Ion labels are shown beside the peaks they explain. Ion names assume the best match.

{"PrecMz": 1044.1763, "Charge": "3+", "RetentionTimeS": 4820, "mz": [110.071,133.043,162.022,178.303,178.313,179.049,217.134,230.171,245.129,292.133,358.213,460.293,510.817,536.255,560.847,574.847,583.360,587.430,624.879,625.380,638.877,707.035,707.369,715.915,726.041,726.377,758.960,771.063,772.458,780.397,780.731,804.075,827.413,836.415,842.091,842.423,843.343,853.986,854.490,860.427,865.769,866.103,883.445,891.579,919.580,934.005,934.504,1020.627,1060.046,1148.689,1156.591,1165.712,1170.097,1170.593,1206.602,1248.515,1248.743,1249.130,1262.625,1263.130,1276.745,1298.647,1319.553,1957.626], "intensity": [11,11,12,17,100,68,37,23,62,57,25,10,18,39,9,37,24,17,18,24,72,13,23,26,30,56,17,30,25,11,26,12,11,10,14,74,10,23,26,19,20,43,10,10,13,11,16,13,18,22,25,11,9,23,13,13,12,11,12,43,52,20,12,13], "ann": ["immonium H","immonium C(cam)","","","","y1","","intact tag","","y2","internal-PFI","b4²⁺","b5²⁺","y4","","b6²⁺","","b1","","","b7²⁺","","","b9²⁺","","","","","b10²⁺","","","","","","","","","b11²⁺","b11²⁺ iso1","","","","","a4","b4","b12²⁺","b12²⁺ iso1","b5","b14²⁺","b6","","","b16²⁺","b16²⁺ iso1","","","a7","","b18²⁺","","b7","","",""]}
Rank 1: [+229.1629]-K[+229.1629]QGFTQQPGLYC[+57.0215]HDGYANAPFIC[+57.0215] (confidence 90%)
Modified residues: a TMT 6/10/11-plex tag on the N-terminus, a TMT 6/10/11-plex tag on K1, carbamidomethylation on C12 and carbamidomethylation on C23
Molecular formula: C135[13C]8H210N34[15N]2O39S2
Matched intensity: 44%
Cleavages seen: 15 of 22
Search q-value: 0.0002
Precursor neutral mass: 3129.507 Da

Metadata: The material is from Arabidopsis thaliana. Recorded for this sample: strain: Col-4; material: seedlings; genotype: wild type; medium: half-strength Murashige and Skoog, 1% sucrose, agar; fraction: 5. The peptides result from digestion with trypsin. Instrument: Orbitrap Fusion Lumos (fragmentation by HCD).